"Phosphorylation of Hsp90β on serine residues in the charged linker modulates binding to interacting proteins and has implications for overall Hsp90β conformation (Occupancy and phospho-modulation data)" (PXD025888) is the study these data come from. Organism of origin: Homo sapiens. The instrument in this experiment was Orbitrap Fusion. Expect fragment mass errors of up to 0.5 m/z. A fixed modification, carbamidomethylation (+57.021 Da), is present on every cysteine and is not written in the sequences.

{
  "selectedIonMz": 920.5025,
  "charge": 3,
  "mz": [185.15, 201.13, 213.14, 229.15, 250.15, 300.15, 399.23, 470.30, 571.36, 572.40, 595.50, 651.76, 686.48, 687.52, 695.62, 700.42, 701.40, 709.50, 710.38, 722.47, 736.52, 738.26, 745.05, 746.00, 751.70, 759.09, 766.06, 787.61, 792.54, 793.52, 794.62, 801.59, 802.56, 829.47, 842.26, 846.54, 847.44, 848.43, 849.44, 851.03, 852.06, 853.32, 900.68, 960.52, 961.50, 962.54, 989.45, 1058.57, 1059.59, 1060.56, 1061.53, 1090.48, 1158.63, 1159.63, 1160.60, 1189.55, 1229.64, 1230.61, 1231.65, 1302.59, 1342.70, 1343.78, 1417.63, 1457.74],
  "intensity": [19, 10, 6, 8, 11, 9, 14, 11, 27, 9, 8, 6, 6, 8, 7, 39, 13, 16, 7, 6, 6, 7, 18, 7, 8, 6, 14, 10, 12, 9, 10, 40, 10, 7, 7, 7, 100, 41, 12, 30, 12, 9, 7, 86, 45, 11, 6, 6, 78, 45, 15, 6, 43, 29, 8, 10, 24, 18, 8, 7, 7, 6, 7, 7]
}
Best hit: IK[Label:13C(6)15N(2)]EDEDDK[Label:13C(6)15N(2)]TVLDLAVVLFETATLR[Label:13C(6)15N(4)] (secure)
Modified residues: a heavy SILAC label on K2, a heavy SILAC label on K8 and a heavy SILAC label on R24
Formula: C103[13C]18H201N21[15N]8O42
Monoisotopic mass: 2758.4851 Da
Precursor mass error: +0.2 ppm
Share of listed intensity explained: 80%
Protein match: Endoplasmin (HSP90B1, P14625)
Protein positions: 701-724
Order not shown by the fragments: I1-K2, D4-D6, T22-L23
Peak identities: 185.15 y1, 250.15 b2, 399.23 y3, 470.30 y4, 571.36 y5, 572.40 y5 M+1, 595.50 b10^2, 651.76 b11^2, 700.42 y6, 701.40 y6 M+1, 709.50 b12^2, 738.26 b6, 766.06 b13^2, 792.54 b14-H2O^2, 794.62 y21^3, 801.59 b14^2, 829.47 y7-H2O, 847.44 y7, 848.43 y7 M+1, 851.03 b15^2, 853.32 b7, 900.68 b16^2, 960.52 y8, 961.50 y8 M+1, 989.45 b8, 1059.59 y9, 1060.56 y9 M+1, 1090.48 b9, 1158.63 y10, 1159.63 y10 M+1, 1189.55 b10, 1229.64 y11, 1230.61 y11 M+1, 1302.59 b11, 1342.70 y12, 1343.78 y12 M+1, 1417.63 b12, 1457.74 y13